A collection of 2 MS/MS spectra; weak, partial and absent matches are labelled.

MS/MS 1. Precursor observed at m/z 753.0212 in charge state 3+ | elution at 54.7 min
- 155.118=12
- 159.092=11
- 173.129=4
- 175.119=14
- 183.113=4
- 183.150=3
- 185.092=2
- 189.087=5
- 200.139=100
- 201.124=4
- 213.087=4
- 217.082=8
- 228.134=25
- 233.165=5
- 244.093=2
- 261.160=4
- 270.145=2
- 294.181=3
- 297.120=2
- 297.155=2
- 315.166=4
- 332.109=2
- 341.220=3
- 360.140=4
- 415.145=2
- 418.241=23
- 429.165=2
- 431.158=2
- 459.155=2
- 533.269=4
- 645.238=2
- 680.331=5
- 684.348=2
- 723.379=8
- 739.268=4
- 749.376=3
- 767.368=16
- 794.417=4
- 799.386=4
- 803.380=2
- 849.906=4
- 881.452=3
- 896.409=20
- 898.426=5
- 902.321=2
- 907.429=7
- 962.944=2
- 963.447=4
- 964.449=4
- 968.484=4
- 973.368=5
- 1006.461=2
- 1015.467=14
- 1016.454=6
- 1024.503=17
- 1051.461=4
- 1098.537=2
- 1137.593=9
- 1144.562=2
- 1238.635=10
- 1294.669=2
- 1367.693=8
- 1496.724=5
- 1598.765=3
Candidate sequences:
  [Carbamidomethyl]-GLSEDTTEETLKESFDGSVR [likely]
Precursor neutral mass: 2256.042 Da
Peak assignments: int. LS-CO 173.129; y1 175.119; int. LS-H2O 183.113; int. SE-CO 189.087; a2 200.139; int. LS 201.124; int. SE 217.082; b2 228.134; b3-H2O 297.155; b3 315.166; int. SED 332.109; int. TEE 360.140; y4 418.241; y5 533.269; y6 680.331; y12^2 684.348; y7 767.368; y14^2 799.386; y15^2 849.906; y8 896.409; y16-H2O^2 898.426; y16^2 907.429; y17-H2O^2 962.944; y17-NH3^2 963.447; y18-H2O^2 1006.461; y18^2 1015.467; y9 1024.503; y10 1137.593; y11 1238.635; y12 1367.693; y13 1496.724

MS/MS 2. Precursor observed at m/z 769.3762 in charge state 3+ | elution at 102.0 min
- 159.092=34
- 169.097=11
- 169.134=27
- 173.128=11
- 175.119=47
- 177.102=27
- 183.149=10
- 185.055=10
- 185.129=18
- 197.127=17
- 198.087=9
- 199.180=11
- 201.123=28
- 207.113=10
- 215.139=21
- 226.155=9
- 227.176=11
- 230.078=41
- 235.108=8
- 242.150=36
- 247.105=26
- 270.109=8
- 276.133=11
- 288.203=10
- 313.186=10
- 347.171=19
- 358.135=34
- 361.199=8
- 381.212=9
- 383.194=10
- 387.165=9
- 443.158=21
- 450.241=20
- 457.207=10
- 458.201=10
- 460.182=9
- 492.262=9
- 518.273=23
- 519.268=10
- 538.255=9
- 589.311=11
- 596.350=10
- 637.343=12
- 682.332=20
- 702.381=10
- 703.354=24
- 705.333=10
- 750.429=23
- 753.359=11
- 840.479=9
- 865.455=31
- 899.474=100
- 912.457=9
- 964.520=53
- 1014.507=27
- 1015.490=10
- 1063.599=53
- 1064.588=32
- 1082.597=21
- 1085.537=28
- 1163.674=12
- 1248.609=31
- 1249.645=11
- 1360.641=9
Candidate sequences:
  N[Deamidated]NQFQALLQYADPVNAHYAK [toss-up]
  NN[Deamidated]QFQALLQYADPVNAHYAK [toss-up]
Precursor neutral mass: 2305.107 Da
Peak assignments, assuming the first: y2-NH3 201.123; b2 230.078; int. QAL 313.186; int. FQA 347.171; b3 358.135; y3 381.212; int. ADPV 383.194; y8^2 450.241; y4 518.273; int. PVNAH 519.268; y5 589.311; int. PVNAHY 682.332; y6 703.354; y8 899.474; b8-H2O 912.457; y9 1014.507; y10 1085.537; y11 1248.609

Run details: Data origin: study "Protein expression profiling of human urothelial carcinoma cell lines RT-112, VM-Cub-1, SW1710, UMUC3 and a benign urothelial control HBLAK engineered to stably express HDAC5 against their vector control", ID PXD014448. This one is from Homo sapiens. Conditions of this sample: strain: SW1710; material: cultured cells; genotype: empty vector control; health: urothelial carcinoma; medium: DMEM GlutaMAX with 10% fetal calf serum. Digestion: trypsin. How were the spectra acquired? On Q Exactive, using HCD.